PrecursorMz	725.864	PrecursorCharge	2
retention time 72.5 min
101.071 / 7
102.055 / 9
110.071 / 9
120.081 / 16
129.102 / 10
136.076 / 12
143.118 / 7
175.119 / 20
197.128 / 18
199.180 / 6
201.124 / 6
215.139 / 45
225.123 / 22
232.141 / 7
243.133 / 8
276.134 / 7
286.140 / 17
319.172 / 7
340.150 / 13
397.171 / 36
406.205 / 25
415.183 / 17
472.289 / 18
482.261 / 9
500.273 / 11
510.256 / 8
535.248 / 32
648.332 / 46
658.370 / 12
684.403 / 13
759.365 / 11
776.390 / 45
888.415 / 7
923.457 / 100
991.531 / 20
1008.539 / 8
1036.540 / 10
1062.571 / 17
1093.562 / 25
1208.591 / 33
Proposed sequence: ELDGLFQLESSGR - 0.99
Modified residues: none
Calculated mass: 1449.7100 Da
Intensity explained: 76%
Bonds covered: 11 of 12
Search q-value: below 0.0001
Protein match: NAD(+) hydrolase PdTIR (Pden_0113, A1AY86)
Location: 239-251
Protein's organism: Paracoccus denitrificans
Neutral mass: 1449.713 Da
Peak annotations: 175.119 = y1; 232.141 = y2; 319.172 = y3; 406.205 = y4; 535.248 = y5; 648.332 = y6; 776.390 = y7; 923.457 = y8; 1036.540 = y9; 1093.562 = y10; 1208.591 = y11; 243.133 = b2; 415.183 = b4; 759.365 = y7-17; 225.123 = b2-18; 340.150 = b3-18; 397.171 = b4-18; 510.256 = b5-18; 102.055 = a1; 215.139 = a2; 276.134 = int. FQ; 286.140 = int. LDG; 101.071 = Imm-Q; 120.081 = Imm-F
Probably mixed in: MGAQAGYLWPISR, 2+, precursor 725.37. Ions: 472.289 = y4; 658.370 = y5; 991.531 = y8; 1062.571 = y9

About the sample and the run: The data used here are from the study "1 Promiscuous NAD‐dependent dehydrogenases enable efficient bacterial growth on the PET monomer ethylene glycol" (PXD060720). Source organism: Paracoccus denitrificans SD1. Experimental condition: material: cells. Digestion was done with trypsin. The peptide ions were fragmented by HCD; the mass spectrometer was Orbitrap Exploris 480.